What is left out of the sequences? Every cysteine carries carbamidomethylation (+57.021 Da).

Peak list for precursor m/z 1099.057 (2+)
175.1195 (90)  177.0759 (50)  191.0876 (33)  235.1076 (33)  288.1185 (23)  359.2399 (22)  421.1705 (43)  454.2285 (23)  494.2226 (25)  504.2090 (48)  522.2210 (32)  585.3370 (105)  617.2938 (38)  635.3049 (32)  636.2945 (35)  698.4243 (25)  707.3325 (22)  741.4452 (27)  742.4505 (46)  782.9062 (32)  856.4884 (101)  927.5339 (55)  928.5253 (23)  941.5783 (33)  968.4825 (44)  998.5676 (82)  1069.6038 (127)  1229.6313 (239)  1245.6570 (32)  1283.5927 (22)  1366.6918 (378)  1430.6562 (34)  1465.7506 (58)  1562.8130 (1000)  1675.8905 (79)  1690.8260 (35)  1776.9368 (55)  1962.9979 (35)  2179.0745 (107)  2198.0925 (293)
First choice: YAADTLPVHCAAAGTLPELAR
Match probability: 0.99
PTMs: only the fixed ones
Molecular formula: C96H153N27O30S
Bond coverage: 15 of 20
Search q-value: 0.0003
Taxon: Streptomyces rimosus
Precursor neutral mass: 2196.099 Da
Order not shown by the fragments: Y1-A2, A3-D4, G14-T15, P17-E18, L19-A20
Identified fragments:
175.1195  y1
235.1076  b2
288.1185  int. ADT
359.2399  y3
421.1705  b4
494.2226  a5
504.2090  b5-H2O
522.2210  b5
585.3370  y5
617.2938  b6-H2O
635.3049  b6
636.2945  int. PVHCAA
698.4243  y6
856.4884  y8
927.5339  y9
968.4825  b9
998.5676  y10
1069.6038  y11
1229.6313  y12
1366.6918  y13
1465.7506  y14
1562.8130  y15
1675.8905  y16
1776.9368  y17
1962.9979  y19

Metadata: In terms of species, the sample is from Streptomyces rimosus subsp. rimosus. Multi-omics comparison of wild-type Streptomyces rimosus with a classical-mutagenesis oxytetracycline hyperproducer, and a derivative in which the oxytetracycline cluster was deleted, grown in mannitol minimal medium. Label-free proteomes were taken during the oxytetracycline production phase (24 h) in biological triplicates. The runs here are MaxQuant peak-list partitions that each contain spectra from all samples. Conditions of this sample: material: cells. Protein cleavage by trypsin. What were the spectra measured on? Q Exactive HF. Note that fragments of known charge are reported as if singly charged.